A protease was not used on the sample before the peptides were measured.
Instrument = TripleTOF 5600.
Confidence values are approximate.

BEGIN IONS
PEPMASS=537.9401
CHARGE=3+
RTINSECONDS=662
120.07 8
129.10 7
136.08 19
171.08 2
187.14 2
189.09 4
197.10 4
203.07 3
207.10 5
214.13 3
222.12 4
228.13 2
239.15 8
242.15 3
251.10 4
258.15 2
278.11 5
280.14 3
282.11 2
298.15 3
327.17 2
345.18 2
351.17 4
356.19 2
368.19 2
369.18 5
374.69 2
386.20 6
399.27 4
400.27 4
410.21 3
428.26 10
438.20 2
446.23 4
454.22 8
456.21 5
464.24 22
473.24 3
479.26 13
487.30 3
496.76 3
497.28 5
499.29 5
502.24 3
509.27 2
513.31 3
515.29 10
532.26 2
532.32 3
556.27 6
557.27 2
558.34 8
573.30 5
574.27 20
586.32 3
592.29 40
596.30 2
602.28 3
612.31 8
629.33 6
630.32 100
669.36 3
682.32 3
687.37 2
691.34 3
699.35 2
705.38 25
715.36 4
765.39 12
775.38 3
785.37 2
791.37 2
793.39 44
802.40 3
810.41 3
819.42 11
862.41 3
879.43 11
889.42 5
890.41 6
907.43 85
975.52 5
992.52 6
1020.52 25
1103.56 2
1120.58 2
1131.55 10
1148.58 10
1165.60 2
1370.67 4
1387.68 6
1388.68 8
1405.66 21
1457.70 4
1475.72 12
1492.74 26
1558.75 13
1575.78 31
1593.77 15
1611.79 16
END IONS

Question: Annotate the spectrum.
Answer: y1 120.07; y2 207.10; y4 464.24; y5 592.29; y6 705.38; y7 819.42; y7(2+) 410.21; b2 214.13; b4 428.26; b5 515.29; b5(2+) 258.15; b6 630.32; b7 793.39; b8 907.43; b8(2+) 454.22; b9 1020.52; b10 1148.58; b13 1492.74; y2-H2O 189.09; y4-H2O 446.23; y6-H2O 687.37; y7-NH3 802.40; b2-NH3 197.10; b3-NH3 298.15; b5-H2O 497.28; b6-H2O 612.31; b7-H2O 775.38; b8-H2O 889.42; b8-NH3 890.41; b9-NH3(2+) 502.24; b10-NH3 1131.55; b12-NH3 1388.68; b13-NH3 1475.72; a4 400.27; a5 487.30; a7 765.39; a8 879.43; a9 992.52; a10 1120.58; precursor-NH3(3+) 532.26; precursor 1611.79; SD internal 203.07; NI internal 228.13; IQ internal 242.15; YN internal 278.11; KES-H2O internal 327.17; KES internal 345.18; NIQ internal 356.19; QKE-H2O internal 368.19; QKE internal 386.20; QKES internal 473.24; IQKE internal 499.29; immonium Y 136.08

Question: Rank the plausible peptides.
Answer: GRTLSDYNIQKEST, 99%